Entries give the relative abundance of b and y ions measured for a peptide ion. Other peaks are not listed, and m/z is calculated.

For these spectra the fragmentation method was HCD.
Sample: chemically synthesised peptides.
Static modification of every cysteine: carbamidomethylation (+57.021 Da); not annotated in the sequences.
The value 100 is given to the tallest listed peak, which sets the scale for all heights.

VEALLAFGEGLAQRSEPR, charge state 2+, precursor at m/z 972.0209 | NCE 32
175.119[17] y1
229.118[14] b2
272.172[100] y2
300.155[32] b3
401.214[3] y3
413.239[10] b4
488.246[6] y4
507.278[16] y9 2+
526.324[4] b5
597.361[3] b6
600.310[4] y11 2+
673.844[2] y12 2+
709.363[5] y13 2+
765.905[3] y14 2+
822.447[5] y15 2+
843.443[2] y7
857.965[28] y16 2+
922.487[3] y17 2+
1013.549[6] y9
1199.613[6] y11
1346.681[3] y12
1417.718[6] y13
1455.795[4] b14
1530.802[4] y14
1542.828[2] b15
1671.870[34] b16
1768.923[2] b17

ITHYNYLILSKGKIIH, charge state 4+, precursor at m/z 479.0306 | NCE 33
156.077[100] y1
215.139[2] b2
269.161[19] y2
315.156[4] b5 2+
336.890[2] y9 3+
348.232[17] y6 2+
352.198[15] b3
382.245[8] y3
391.748[53] y7 2+
396.687[5] b6 2+
448.290[83] y8 2+
453.229[2] b7 2+
504.832[68] y9 2+
510.340[4] y4
515.261[10] b4
561.374[10] y10 2+
566.995[4] y14 3+
567.361[37] y5
600.677[6] y15 3+
629.304[34] b5
642.906[2] y11 2+
695.456[11] y6
699.927[1] y12 2+
781.459[4] y13 2+
782.488[36] y7
792.367[50] b6
895.572[11] y8
905.452[11] b7
1008.656[2] y9
1018.536[1] b8

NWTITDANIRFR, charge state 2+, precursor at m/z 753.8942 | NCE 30
175.119[17] y1
301.130[55] b2
322.187[9] y2
388.730[100] y6 2+
402.177[22] b3
446.243[9] y7 2+
478.288[3] y3
496.767[5] y8 2+
515.261[2] b4
553.309[9] y9 2+
591.373[2] y4
603.833[26] y10 2+
616.309[2] b5
696.873[23] y11 2+
705.415[2] y5
731.336[12] b6
776.453[73] y6
891.480[15] y7
992.527[26] y8
1105.611[15] y9
1185.601[6] b10
1206.659[21] y10
1332.670[9] b11

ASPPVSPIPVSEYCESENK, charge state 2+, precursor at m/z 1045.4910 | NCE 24
147.113[1] y1
256.129[1] b3
261.156[1] y2
353.182[1] b4
390.198[1] y3
452.250[2] b5
477.230[1] y4
539.282[5] b6
606.273[1] y5
636.335[1] b7
671.285[1] y11 2+
749.419[5] b8
766.304[1] y6
776.353[1] y13 2+
819.869[1] y14 2+
917.930[1] y16 2+
929.367[1] y7
945.540[1] b10
966.456[100] y17 2+
1009.972[1] y18 2+
1058.410[1] y8
1145.442[1] y9
1341.563[9] y11
1454.647[1] y12
1551.700[7] y13
1638.732[4] y14
1737.800[1] y15
1834.853[1] y16

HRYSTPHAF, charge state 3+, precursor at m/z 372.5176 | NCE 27
166.086[100] y1
237.123[29] y2
323.159[7] b5 2+
371.685[28] b6 2+
440.215[58] b7 2+
645.310[40] b5

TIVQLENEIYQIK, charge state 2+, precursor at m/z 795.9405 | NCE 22
147.113[32] y1
215.139[72] b2
260.197[27] y2
314.207[33] b3
388.255[28] y3
442.266[30] b4
551.319[51] y4
555.350[26] b5
575.311[2] y9 2+
639.340[31] y10 2+
664.403[17] y5
684.393[14] b6
688.875[100] y11 2+
745.417[2] y12 2+
793.445[11] y6
798.436[4] b7
907.488[33] y7
927.478[11] b8
1036.531[68] y8
1040.562[17] b9
1149.615[62] y9
1203.626[6] b10
1277.674[39] y10
1331.684[7] b11
1376.742[28] y11
1444.768[10] b12

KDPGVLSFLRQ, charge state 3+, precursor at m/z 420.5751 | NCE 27
147.076[9] y1
244.129[10] b2
282.169[10] y4 2+
303.178[12] y2
325.685[6] y5 2+
341.182[2] b3
349.198[6] b7 2+
382.227[3] y6 2+
398.203[17] b4
416.262[47] y3
497.272[100] b5
557.324[3] b10 2+
563.330[46] y4
610.356[21] b6
650.362[93] y5
697.388[7] b7
763.446[7] y6
844.456[1] b8

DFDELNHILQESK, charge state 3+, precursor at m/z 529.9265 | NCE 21
147.113[1] y1
234.145[1] y2
263.103[11] b2
363.187[1] y3
378.130[3] b3
427.740[1] y7 2+
436.183[1] b7 2+
484.762[4] y8 2+
491.246[1] y4
492.725[1] b8 2+
507.172[1] b4
541.304[8] y9 2+
549.267[1] b9 2+
604.330[2] y5
605.825[12] y10 2+
613.296[1] b10 2+
620.256[1] b5
663.338[100] y11 2+
677.817[1] b11 2+
717.414[1] y6
736.873[1] y12 2+
854.473[1] y7
871.358[1] b7
968.516[1] y8
984.442[1] b8